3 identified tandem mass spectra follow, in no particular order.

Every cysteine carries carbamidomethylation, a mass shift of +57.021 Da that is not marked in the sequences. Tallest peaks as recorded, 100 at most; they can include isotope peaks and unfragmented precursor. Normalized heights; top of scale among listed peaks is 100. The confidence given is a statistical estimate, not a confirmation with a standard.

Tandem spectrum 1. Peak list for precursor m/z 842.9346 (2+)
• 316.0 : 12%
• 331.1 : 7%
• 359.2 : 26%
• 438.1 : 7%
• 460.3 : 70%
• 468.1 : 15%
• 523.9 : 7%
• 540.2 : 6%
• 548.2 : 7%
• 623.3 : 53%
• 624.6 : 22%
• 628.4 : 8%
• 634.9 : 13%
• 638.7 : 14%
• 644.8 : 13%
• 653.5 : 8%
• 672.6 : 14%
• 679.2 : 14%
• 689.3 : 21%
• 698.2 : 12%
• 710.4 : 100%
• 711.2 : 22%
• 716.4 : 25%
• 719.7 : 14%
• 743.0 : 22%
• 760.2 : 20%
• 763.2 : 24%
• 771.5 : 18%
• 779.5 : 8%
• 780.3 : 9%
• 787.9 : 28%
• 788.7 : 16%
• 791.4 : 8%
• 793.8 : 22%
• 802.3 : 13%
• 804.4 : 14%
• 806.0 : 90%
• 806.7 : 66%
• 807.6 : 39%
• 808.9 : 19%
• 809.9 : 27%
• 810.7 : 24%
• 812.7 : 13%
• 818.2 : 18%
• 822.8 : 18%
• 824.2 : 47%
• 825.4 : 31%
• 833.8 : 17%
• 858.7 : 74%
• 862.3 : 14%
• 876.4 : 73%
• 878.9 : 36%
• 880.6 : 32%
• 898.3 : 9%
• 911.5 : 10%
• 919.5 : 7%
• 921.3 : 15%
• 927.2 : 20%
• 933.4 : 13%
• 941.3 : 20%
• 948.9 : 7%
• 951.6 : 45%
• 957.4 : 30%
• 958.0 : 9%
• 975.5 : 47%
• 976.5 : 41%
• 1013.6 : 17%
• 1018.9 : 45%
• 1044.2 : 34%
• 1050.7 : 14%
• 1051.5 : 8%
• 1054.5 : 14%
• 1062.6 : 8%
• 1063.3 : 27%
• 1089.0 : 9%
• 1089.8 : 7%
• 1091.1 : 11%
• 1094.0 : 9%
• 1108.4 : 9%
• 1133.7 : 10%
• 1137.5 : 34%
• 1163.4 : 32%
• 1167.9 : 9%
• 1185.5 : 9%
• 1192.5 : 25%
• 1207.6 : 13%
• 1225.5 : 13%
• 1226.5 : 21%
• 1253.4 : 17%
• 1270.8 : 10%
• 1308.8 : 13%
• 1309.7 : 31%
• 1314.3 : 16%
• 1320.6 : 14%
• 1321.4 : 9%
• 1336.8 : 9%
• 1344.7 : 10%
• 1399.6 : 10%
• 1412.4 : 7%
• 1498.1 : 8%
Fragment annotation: 710.4 y(6), 876.4 b(9), 460.3 y(4), 623.3 y(5), 975.5 b(10), 951.6 y(9), 1137.5 y(11), 880.6 y(8), 359.2 y(3), 716.4 b(7)-H2O, 711.2 y(6)+i, 1050.7 y(10), 1225.5 b(12), 1207.6 b(12)-H2O or y(12)-NH3, 1062.6 b(11), 791.4 y(7)-H2O, 548.2 b(5)
ID: VIM(ox)TSSVAAVSYTPSR
Estimated probability: 0.99
Could also be: -
Molecular formula: C72H121N19O25S | Protein's organism: Ceratopteris richardii

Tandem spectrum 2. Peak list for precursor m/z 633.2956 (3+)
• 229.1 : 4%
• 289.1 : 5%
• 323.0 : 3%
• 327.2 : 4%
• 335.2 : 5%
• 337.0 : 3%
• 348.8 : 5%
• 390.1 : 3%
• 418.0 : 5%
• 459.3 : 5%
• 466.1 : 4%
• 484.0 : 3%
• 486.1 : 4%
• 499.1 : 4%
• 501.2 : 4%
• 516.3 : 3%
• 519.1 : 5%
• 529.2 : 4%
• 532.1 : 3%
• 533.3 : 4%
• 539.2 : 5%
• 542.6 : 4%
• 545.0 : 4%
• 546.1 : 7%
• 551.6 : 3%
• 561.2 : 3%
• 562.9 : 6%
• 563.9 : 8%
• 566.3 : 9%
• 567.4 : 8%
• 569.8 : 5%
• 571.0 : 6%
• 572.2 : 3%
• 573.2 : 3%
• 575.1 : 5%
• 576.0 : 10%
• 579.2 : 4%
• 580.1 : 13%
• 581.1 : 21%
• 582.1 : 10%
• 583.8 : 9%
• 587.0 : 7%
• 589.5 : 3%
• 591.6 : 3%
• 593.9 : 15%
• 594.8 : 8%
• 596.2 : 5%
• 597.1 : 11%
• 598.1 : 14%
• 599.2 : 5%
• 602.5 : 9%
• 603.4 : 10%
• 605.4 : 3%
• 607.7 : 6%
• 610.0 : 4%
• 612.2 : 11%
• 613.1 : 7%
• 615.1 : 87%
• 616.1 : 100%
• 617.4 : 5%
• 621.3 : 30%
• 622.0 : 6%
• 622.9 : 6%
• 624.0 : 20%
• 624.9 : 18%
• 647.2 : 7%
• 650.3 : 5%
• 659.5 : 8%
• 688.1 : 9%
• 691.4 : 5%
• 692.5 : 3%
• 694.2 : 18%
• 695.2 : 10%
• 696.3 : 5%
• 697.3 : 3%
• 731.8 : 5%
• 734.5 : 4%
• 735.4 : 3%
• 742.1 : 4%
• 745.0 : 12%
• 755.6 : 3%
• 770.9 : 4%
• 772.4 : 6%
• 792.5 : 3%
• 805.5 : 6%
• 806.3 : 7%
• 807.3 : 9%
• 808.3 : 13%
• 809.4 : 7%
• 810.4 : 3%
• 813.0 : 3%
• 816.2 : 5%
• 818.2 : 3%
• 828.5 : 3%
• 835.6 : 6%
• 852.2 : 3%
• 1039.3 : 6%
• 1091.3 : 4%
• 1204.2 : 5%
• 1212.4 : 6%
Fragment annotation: 581.1 y(4), 694.2 y(5), 593.9 b(10)-H2O^2, 745.0 b(6), 612.2 b(5)-H2O, 582.1 y(4)+i, 695.2 y(5)+i, 602.5 b(10)^2, 807.3 y(6), 659.5 b(11)^2, 418.0 y(3), 289.1 y(2), 816.2 b(7), 1091.3 b(9)
ID: EWNSIDAM(ox)QLIYENR
Estimated probability: 0.90
Could also be: -
Molecular formula: C82H124N22O28S | Protein's organism: Ceratopteris richardii

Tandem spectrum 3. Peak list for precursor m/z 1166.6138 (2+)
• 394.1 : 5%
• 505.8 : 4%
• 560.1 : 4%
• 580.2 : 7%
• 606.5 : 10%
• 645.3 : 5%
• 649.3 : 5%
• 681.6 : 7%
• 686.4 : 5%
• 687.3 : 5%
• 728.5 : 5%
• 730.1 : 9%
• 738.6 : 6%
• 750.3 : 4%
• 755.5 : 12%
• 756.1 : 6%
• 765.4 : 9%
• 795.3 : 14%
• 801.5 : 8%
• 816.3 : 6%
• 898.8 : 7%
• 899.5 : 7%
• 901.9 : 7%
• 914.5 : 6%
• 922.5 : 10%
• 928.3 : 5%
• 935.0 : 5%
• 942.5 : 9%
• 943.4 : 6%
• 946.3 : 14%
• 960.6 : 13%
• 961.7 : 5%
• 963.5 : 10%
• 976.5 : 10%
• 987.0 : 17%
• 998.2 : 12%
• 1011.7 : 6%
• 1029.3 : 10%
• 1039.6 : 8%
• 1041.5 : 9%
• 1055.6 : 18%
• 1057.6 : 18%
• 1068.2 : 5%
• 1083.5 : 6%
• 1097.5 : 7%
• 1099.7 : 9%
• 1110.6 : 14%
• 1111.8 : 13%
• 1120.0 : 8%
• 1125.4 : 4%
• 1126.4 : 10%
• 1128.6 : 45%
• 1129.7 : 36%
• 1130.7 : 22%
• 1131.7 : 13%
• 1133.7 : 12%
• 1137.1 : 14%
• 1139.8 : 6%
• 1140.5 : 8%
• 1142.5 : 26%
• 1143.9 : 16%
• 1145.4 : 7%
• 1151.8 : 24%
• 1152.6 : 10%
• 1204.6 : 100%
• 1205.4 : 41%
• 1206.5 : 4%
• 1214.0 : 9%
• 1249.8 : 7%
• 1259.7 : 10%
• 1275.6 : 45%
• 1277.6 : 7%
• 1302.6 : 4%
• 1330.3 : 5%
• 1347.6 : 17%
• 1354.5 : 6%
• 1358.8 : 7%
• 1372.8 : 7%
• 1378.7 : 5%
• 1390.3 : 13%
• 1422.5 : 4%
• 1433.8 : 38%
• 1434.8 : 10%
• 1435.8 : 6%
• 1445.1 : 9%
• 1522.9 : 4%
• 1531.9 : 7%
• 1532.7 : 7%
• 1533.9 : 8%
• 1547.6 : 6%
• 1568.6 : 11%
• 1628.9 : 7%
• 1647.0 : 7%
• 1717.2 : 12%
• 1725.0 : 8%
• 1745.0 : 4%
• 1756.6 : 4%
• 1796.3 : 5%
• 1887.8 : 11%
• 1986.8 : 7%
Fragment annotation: 1204.6 y(11), 1275.6 y(12), 1128.6 b(11), 1433.8 y(14), 1129.7 b(11)+i, 1057.6 b(10), 1110.6 b(11)-H2O, 960.6 y(9), 606.5 y(5), 1434.8 y(14)+i, 942.5 y(9)-H2O, 1039.6 b(10)-H2O, 1628.9 y(16)-NH3, 1372.8 b(13), 899.5 b(8), 687.3 b(6), 961.7 y(9)+i
ID: IVDEETLVSAAPFPGLSNLGFR
Estimated probability: 0.90
Could also be: -
Molecular formula: C106H166N26O33 | Protein's organism: Ceratopteris richardii

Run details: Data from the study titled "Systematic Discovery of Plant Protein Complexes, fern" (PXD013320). Sample organism: Ceratopteris richardii. Enzyme: trypsin. MS/MS acquired on Orbitrap Fusion. Fragment tolerance: 0.5 m/z.